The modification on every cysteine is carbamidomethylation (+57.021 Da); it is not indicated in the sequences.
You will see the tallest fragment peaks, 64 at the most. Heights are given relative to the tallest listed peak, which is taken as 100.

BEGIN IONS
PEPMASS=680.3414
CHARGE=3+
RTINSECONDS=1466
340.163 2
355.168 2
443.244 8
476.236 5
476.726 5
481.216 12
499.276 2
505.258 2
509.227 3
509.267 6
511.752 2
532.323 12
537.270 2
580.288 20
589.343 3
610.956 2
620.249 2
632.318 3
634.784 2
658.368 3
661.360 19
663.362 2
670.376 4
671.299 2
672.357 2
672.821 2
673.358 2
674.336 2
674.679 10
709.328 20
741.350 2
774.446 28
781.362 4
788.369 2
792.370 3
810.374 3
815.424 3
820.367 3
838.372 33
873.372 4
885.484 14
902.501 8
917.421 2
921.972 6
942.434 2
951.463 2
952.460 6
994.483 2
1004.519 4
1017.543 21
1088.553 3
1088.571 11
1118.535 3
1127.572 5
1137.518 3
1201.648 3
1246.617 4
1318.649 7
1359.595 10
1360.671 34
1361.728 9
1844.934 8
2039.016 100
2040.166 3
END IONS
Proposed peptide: HGVGRCGQVWALGLRCGR
Chance of being right: 0.90
Modified residues: only the fixed ones
Molecular formula: C85H139N33O22S2
Calculated mass: 2038.0214 Da
Precursor error: -9.3 ppm
Matched intensity: 25%
Bond coverage: 5 of 17
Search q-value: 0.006
Species: Mus musculus
Precursor neutral mass: 2038.002 Da
Fragment matches:
443.24  y(8)-17^2
476.24  b(9)^2
658.37  y(11)^2
661.36  y(5)
674.34  precursor-18^3
674.68  precursor-17^3
815.42  b(15)-18^2
885.48  y(8)-17
902.50  y(8)
951.46  b(9)
1088.57  y(9)
1137.52  b(10)
1360.67  b(13)-18
1844.93  y(16)

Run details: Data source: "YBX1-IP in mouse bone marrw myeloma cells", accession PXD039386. The sample was taken from Mus musculus. Protease used: trypsin. Spectra from Q Exactive HF, fragmentation method CID.